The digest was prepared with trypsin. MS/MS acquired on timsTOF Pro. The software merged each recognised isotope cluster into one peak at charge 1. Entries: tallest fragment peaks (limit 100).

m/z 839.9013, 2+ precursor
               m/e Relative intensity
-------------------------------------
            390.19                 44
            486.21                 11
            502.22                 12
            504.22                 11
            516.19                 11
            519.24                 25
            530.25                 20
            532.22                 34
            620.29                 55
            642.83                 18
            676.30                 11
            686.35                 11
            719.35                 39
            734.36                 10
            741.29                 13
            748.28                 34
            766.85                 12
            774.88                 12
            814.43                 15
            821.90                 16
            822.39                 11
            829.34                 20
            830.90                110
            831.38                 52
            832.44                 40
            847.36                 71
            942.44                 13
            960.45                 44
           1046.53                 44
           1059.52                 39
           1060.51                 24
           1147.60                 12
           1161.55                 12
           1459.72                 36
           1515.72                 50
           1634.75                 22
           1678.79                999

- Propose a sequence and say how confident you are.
  YGSSHTDVIVTENEK (0.99)

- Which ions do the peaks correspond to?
  390.19 y3
519.24 y4
620.29 y5
719.35 y6
832.44 y7
1046.53 y9
1147.60 y10
642.83 y11++
686.35 y12++
1515.72 y14
532.22 b5
748.28 b7
847.36 b8
960.45 b9
1059.52 b10
530.25 b10++
766.85 b14++
502.22 y4-NH3
814.43 y7-H2O
829.34 b8-H2O
942.44 b9-H2O
504.22 a5
830.90 precursor-H2O++
831.38 precursor-NH3++
1678.79 precursor

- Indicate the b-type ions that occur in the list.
  b5, b7, b8, b9, b10 and b14.